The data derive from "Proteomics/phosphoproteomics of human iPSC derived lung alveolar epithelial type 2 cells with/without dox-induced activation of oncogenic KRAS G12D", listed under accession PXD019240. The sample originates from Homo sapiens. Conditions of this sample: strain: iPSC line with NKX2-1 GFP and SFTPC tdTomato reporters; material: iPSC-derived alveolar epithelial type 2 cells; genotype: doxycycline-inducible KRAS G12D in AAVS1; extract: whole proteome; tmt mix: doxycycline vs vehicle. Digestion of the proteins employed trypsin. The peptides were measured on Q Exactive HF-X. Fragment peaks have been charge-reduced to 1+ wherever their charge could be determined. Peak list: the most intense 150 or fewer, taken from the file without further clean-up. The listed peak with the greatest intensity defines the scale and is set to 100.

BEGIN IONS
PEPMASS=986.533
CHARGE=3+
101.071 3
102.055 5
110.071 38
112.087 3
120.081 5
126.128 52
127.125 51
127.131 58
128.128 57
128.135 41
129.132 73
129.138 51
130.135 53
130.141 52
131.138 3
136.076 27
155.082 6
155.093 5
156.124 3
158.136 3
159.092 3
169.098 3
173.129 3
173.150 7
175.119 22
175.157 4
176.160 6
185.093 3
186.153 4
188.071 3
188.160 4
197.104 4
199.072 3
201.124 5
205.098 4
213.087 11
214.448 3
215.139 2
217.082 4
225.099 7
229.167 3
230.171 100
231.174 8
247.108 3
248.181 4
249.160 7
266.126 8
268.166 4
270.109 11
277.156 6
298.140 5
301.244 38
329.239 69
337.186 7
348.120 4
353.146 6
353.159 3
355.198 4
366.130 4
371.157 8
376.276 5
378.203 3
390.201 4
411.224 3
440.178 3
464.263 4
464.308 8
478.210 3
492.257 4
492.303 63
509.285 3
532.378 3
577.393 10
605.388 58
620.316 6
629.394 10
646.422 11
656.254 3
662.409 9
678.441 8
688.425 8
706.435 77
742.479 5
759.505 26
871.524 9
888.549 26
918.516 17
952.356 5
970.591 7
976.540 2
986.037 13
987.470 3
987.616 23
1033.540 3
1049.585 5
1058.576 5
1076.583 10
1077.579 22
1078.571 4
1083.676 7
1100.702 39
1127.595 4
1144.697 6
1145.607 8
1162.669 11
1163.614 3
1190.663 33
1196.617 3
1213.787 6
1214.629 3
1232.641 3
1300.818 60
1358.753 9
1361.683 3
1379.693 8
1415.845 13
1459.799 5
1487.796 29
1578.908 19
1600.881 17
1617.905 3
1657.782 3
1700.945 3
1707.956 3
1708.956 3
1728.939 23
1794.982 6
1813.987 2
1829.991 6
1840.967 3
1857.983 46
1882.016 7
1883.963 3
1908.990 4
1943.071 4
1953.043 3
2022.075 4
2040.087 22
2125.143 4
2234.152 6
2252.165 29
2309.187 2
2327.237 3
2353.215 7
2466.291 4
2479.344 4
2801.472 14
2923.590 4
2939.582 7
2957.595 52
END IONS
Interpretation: [TMT6plex]-VYLTPDGTSSEYDSILVEINK[TMT6plex]R
Conf.: 0.99
Modified residues: a TMT 6/10/11-plex tag on the N-terminus and a TMT 6/10/11-plex tag on K21 | Elemental formula: C126[13C]8H215N29[15N]2O43 | Calculated mass: 2956.5799 Da | Explained intensity: 73% | Backbone bonds with an ion: 18 of 21 | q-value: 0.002 | Source protein: Plexin-B2 (PLXNB2, O15031) | Residues: 418-439 | Species: Homo sapiens | Precursor neutral mass: 2956.577 Da
Interpreted peaks: 230.171 intact tag, 706.435 b4, 129.132 reporter ion, 329.239 b1, 492.303 b2, 1300.818 y9, 605.388 b3, 127.131 reporter ion, 128.128 reporter ion, 130.135 reporter ion, 126.128 reporter ion, 130.141 reporter ion, 2957.595 parent, 127.125 reporter ion, 129.138 reporter ion, 128.135 reporter ion, 1100.702 y7, 301.244 a1, 2252.165 y18, 136.076 imm. Y, 888.549 y5, 759.505 y4, 2040.087 y16, 175.119 y1, 1578.908 y11, 918.516 b6, 1415.845 y10, 270.109 internal PDG, 646.422 y3, 213.087 internal PD, 629.394 y3-NH3, 577.393 a3, 1076.583 b8, 871.524 y5-NH3, 464.308 a2, 1145.607 b9-H2O, 371.157 internal TPDG, 1379.693 b11, 678.441 a4, 231.174 intact tag iso1, 688.425 b4-H2O, 2353.215 y19, 249.160 internal YL-CO, 970.591 y6-NH3, 1882.016 y14, 1083.676 y7-NH3, 1213.787 y8, 1794.982 y13, 2234.152 y18-H2O, 277.156 internal YL, 742.479 y4-NH3, 1058.576 b8-H2O, 102.055 imm. E, 201.124 internal SI, 217.082 internal SE, 366.130 internal YDS, 2466.291 y20, 348.120 internal YDS-H2O, 2022.075 y16-H2O, 532.378 y2, 185.093 internal PD-CO, 1163.614 b9, 173.129 internal SI-CO, 1657.782 b13, 131.138 reporter ion, 112.087 imm. R-NH3, 378.203 internal YLT, 1361.683 b11-H2O, 1232.641 b10-H2O, 1707.956 y12, 199.072 internal SE-H2O, 1708.956 y12 iso1, 215.139 internal LT